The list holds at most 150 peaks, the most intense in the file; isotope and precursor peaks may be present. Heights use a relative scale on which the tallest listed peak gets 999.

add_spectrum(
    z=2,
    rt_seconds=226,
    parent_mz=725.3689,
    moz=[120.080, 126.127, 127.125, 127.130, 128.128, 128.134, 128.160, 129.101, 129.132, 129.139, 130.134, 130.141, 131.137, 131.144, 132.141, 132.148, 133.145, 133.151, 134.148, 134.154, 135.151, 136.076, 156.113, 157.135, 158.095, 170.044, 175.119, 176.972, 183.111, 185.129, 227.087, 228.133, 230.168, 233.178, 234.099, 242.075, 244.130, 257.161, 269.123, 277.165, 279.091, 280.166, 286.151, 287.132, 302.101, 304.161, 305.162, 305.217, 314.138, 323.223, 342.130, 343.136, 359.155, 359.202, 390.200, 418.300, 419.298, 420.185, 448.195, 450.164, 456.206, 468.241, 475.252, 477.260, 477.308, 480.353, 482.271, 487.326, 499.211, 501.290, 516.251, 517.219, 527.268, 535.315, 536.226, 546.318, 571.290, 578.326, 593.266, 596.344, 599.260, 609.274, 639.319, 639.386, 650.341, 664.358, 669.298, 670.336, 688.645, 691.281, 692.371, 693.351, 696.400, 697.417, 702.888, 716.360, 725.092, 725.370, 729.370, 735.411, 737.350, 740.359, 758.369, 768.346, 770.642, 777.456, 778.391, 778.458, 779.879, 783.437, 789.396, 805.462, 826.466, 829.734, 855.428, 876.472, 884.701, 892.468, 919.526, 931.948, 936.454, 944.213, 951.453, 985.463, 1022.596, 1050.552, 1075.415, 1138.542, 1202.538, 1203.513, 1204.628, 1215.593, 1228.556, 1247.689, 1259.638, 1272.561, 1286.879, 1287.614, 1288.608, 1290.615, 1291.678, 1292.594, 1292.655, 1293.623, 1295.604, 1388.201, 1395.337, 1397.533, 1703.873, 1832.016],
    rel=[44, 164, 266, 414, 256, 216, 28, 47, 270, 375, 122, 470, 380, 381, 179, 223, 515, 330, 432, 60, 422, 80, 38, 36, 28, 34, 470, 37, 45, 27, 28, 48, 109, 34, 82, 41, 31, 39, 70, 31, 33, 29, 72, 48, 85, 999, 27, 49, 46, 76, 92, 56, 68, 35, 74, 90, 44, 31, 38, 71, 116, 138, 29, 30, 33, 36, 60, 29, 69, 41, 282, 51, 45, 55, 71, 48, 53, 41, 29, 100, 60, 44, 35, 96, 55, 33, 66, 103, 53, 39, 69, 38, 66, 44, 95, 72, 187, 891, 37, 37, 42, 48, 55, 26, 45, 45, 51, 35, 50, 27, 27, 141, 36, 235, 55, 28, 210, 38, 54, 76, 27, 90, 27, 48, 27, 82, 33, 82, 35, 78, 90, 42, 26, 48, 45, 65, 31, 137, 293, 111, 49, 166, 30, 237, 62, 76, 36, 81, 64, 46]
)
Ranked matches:
- (tmtpro)-LC(cam)NIEPDER (99%)
Mods: a TMTpro tag on the N-terminus and carbamidomethylation on C2
Mass error: -1.5 ppm
Intensity explained: 57%
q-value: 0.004
Protein: Hepatocyte growth factor activator serine protease (HGFAC, Q04756)
Organism: Homo sapiens
Order taken from the database: P6-D7
Fragment annotation:
126.127: reporter
127.125: reporter
127.130: reporter
128.128: reporter
128.134: reporter
129.132: reporter
129.139: reporter
130.134: reporter
130.141: reporter
131.137: reporter
131.144: reporter
132.141: reporter
132.148: reporter
133.145: reporter
133.151: reporter
134.148: reporter
134.154: reporter
135.151: reporter
158.095: y(1)-NH3
175.119: y(1)
286.151: y(2)-H2O
287.132: y(2)-NH3
304.161: y(2)
305.162: y(2) iso1
305.217: intact tag
314.138: y(5)-H2O++
342.130: EPD internal
418.300: b(1)
499.211: y(4)-NH3
516.251: y(4)
578.326: b(2)
692.371: b(3)
716.360: precursor-H2O++
725.370: precursor++
740.359: y(6)-H2O
758.369: y(6)
805.462: b(4)

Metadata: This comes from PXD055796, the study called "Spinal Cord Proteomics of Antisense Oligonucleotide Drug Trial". This one is from Homo sapiens. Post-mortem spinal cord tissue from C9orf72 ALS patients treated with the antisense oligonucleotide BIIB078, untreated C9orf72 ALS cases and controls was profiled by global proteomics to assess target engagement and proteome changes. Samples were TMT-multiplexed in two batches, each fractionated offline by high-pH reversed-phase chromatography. Sample conditions: run type: fraction series; material: spinal cord tissue; extract: high-pH reversed-phase peptide fraction; fraction: 49. Proteolysis: trypsin. The fragmentation method was HCD, and the measurements were made on Orbitrap Astral.